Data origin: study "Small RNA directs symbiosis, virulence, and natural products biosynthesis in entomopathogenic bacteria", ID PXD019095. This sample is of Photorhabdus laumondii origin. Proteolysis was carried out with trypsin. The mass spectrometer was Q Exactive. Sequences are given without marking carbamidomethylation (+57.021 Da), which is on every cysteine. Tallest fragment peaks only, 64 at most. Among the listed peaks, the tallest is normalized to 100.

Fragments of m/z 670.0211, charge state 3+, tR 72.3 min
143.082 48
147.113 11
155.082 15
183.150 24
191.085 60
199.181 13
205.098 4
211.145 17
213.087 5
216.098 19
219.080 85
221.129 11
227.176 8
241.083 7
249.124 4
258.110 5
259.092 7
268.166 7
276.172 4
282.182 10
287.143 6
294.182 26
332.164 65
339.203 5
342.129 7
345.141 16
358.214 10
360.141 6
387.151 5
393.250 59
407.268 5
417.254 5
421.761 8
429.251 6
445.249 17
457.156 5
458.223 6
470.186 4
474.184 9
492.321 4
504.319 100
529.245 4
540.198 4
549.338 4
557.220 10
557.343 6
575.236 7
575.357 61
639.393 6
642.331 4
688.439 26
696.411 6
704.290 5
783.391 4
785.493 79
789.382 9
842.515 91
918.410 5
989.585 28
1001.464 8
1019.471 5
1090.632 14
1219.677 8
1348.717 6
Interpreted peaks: y1 = 147.113, y2 = 294.182, y3 = 407.268, y4 = 504.319, y5 = 575.357, y6 = 688.439, y7 = 785.493, y7^2 = 393.250, y8 = 842.515, y8^2 = 421.761, y9 = 989.585, y10 = 1090.632, y11 = 1219.677, y12 = 1348.717, b2 = 219.080, b3 = 332.164, b4 = 445.249, b7 = 789.382, b9 = 1019.471, y2-18 = 276.172, b6-18 = 642.331, b9-18 = 1001.464, a2 = 191.085, a4 = 417.254, internal GP = 155.082, internal PI-28 = 183.150, internal LI-28 = 199.181, internal FG = 205.098, internal PI = 211.145, internal SQ = 216.098, internal TF-28 = 221.129, internal LI = 227.176, internal EE-18 = 241.083, internal TF = 249.124, internal QE = 258.110, internal EE = 259.092, internal GPI = 268.166, internal PIA = 282.182, internal GPIA = 339.203, internal EET-18 = 342.129, internal SQE = 345.141, internal MLI = 358.214, internal EET = 360.141, internal QEE = 387.151, internal APLF = 429.251, internal ISQE = 458.223, internal SQEE = 474.184, internal PIAPL = 492.321, internal PIAPLF = 639.393
Ranking:
- SMLISQEETFGPIAPLFK [near certain]
Modified residues: none | Monoisotopic mass: 2007.0387 Da | Share of listed intensity explained: 89% | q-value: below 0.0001 | Source protein: Succinate-semialdehyde dehydrogenase (GPY51_03460, A0A6L9JMJ0) | Position in protein: 381-398 | Observed mass: 2007.041 Da